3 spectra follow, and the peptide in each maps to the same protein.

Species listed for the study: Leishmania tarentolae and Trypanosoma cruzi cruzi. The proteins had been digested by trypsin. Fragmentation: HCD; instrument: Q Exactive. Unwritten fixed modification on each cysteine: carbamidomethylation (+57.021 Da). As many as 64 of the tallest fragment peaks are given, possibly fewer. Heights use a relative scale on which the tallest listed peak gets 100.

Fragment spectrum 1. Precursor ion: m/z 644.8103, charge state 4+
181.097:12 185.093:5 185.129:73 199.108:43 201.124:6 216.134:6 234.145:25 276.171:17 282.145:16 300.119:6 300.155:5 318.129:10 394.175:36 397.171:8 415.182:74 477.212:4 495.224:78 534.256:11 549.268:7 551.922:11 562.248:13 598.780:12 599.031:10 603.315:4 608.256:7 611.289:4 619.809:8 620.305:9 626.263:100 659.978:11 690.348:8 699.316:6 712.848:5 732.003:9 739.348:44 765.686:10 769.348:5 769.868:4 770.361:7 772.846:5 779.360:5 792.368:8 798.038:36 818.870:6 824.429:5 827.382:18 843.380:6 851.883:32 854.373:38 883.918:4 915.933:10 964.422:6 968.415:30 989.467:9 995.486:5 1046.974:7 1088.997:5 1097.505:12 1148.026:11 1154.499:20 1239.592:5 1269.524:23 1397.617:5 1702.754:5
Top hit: LAPTTDFKGTFKDWNDLMTCSK (0.99)
Fragment matches:
y2 +SK: 234.145
y3 +C: 394.175
y4 +T: 495.224
y5 +M: 626.263
y6 +L: 739.348
y7 +D: 854.373
y8 +N: 968.415
y9 +W: 1154.499
y10 +D: 1269.524
y11 +K: 1397.617
y11^2+: 699.316
y12^2+ +F: 772.846
y14 +GT: 1702.754
y14^2+: 851.883
y15^2+ +K: 915.933
y16^2+ +F: 989.467
y16^3+: 659.978
y17^2+ +D: 1046.974
y18^2+ +T: 1097.505
y18^3+: 732.003
y19^2+ +T: 1148.026
y19^3+: 765.686
y20^3+ +P: 798.038
y20^4+: 598.780
b2 +LA: 185.129
y2-18: 216.134
y4-18: 477.212
y5-18: 608.256
y18-17^2+: 1088.997
PT-18 internal: 181.097
PT internal: 199.108
FK internal: 276.171
PTT-18 internal: 282.145
TTD-18 internal: 300.119
PTT internal: 300.155
TTD internal: 318.129
PTTD internal: 415.182
PTTDF internal: 562.248
PTTDFK internal: 690.348
y20^4+ iso1: 599.031

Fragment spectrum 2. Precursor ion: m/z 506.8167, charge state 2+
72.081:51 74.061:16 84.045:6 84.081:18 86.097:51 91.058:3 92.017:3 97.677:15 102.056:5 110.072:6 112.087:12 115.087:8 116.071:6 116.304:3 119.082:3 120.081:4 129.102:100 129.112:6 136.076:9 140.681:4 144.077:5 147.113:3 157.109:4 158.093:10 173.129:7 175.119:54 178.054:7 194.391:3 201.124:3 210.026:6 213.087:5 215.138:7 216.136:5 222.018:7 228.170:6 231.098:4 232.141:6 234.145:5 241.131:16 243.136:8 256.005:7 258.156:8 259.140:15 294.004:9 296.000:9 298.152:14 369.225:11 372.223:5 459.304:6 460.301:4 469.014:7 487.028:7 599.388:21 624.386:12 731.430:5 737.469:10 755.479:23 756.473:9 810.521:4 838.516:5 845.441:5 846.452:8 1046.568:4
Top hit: TRGVPLLTR (0.99)
Fragment matches:
y1 +R: 175.119
y5: 599.388
y7 +GV: 755.479
b2 +TR: 258.156
b6: 624.386
b7 +L: 737.469
b8 +T: 838.516
y1-18: 157.109
y1-17: 158.093
y2-17: 259.140
y3-17: 372.223
b2-17: 241.131
b3-17: 298.152
a1: 74.061
a8: 810.521
LT internal: 215.138
immonium V: 72.081
immonium L/I: 86.097
immonium R-17: 112.087
immonium R: 129.112

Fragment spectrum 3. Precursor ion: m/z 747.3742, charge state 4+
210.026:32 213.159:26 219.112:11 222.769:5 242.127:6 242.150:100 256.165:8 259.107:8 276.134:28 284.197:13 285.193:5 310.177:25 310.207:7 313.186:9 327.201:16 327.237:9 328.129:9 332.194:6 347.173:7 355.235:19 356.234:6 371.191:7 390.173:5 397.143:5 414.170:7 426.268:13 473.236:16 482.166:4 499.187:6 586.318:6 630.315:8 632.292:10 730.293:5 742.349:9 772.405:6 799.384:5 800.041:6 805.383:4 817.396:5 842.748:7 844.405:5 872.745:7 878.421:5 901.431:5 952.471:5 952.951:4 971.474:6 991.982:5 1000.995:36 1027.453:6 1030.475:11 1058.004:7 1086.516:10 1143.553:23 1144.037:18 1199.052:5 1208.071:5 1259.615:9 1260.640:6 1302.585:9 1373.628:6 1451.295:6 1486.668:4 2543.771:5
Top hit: AAVLAFQNGNPPERFDTKEEWLYYK (0.99)
Fragment matches:
y2 +YK: 310.177
y3 +Y: 473.236
y4 +L: 586.318
y5 +W: 772.405
y6 +E: 901.431
y7 +E: 1030.475
y9 +TK: 1259.615
y9^2+: 630.315
y14^2+: 952.471
y15^2+ +P: 1000.995
y16^2+ +N: 1058.004
y17^2+ +G: 1086.516
y18^2+ +N: 1143.553
y19^3+ +Q: 805.383
b3 +AAV: 242.150
b4 +L: 355.235
b5 +A: 426.268
y15-18^2+: 991.982
y19-17^2+: 1199.052
a4: 327.237
VL internal: 213.159
AF internal: 219.112
FQ internal: 276.134
AVL internal: 284.197
LAF internal: 332.194
FQN internal: 390.173
QNGN internal: 414.170
PPERFD internal: 742.349

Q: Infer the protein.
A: Small ribosomal subunit protein mS41 (LtaPh_3306500, A0A640KQY2, Leishmania tarentolae).

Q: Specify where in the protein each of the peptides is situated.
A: LAPTTDFKGTFKDWNDLMTCSK (67-88), TRGVPLLTR (93-101), AAVLAFQNGNPPERFDTKEEWLYYK (106-130).

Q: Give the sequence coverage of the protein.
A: Coverage = 56/190 residues = 29%.